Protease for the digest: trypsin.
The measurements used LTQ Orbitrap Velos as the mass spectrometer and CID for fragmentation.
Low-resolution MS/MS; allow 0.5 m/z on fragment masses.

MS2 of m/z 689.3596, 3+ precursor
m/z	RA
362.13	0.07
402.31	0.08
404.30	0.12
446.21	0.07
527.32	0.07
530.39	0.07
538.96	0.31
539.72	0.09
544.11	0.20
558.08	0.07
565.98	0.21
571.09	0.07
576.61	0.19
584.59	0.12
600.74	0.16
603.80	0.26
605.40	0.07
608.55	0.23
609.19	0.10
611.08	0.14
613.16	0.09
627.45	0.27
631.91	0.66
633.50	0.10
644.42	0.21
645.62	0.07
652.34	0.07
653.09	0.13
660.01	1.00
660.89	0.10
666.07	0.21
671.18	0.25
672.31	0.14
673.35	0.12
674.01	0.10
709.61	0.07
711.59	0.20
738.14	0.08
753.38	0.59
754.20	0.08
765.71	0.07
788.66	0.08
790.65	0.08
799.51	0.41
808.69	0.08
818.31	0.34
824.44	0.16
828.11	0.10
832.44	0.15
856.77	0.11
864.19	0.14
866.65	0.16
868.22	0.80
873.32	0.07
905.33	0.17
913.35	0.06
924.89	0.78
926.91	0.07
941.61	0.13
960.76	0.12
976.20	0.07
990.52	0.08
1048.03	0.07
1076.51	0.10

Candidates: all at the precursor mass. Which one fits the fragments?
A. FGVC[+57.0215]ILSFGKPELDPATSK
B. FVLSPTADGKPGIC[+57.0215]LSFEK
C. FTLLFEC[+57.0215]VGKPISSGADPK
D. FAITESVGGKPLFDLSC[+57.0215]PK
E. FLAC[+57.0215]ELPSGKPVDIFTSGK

Choice D (FAITESVGGKPLFDLSC[+57.0215]PK).

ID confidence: 99%
Annotated peaks: y3+ 404.30; y9++ 538.96; b12++ 600.74; y12++ 660.01; y13++ 709.61; y14++ 753.38; b15++ 788.66; y7+ 866.65; y16++ 868.22; y17++ 924.89; b18++ 960.76; b10+ 990.52; y9+ 1076.51